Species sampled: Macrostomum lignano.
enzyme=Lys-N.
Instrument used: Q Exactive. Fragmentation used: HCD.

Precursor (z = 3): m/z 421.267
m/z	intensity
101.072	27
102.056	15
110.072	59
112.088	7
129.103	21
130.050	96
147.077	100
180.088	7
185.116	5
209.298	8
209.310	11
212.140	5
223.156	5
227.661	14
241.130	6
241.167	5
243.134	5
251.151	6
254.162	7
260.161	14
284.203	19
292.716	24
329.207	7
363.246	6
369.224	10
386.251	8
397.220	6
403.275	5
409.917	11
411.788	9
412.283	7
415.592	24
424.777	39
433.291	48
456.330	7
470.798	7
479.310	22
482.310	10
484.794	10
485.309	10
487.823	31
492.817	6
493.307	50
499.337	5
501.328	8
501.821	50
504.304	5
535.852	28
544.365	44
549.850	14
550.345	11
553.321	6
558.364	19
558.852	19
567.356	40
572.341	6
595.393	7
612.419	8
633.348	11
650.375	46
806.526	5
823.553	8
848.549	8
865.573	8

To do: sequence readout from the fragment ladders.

The precursor ion (m/z 421.267, charge 3+) has a neutral mass of 1260.779 Da.

y fragments, read from the C-terminus, starting with one water and one proton (19.018):
y1 147.077: +128.059 = Q
y2 260.161: +113.084 = L/I
y3 397.220: +137.059 = H
y4 553.321: +156.101 = R
y5 650.375: +97.054 = P
Gap between the last y ion and the whole peptide (MH+): 611.41 = residues left unassigned

The b ladder begins at 1.007 (a proton) and is read from the N-terminus:
b(n) 386.251: +385.244 = residues left unassigned
b(n) 499.337: +113.086 = L/I
b(n) 612.419: +113.082 = L/I
b(n) 865.573: +253.154 = a gap that fits P + R (order open)
Delta (MH+ - H2O - last b): 378.20 = residues left unassigned

Reading, N- to C-terminus: [gap 385.244]LLPRHLQ (unresolved stretches are given as masses). Each L may be isoleucine.

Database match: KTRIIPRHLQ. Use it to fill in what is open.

385.244 Da is KTR, whose residues add up to 385.244.
Whole peptide: calculated 1260.778 Da, measured 1260.779.

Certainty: almost certain
Ion assignments: 101.072 imm Q; 110.072 imm H; 112.088 imm R-NH3; 130.050 y1-NH3; 147.077 y1; 185.116 b3-NH3^2; 212.140 b2-H2O; 223.156 int(HL-CO); 241.167 b4-H2O^2; 243.134 y2-NH3; 251.151 int(HL); 254.162 int(PR); 260.161 y2; 369.224 b3-NH3; 386.251 b3; 397.220 y3; 415.592 prec-NH3^3; 424.777 b7-NH3^2; 433.291 b7^2; 482.310 b4-NH3; 492.817 b8-H2O^2; 493.307 b8-NH3^2; 499.337 b4; 501.821 b8^2; 504.304 int(IPRH); 549.850 b9-NH3^2; 553.321 y4; 558.364 b9^2; 595.393 b5-NH3; 612.419 b5; 633.348 y5-NH3; 650.375 y5; 848.549 b7-NH3; 865.573 b7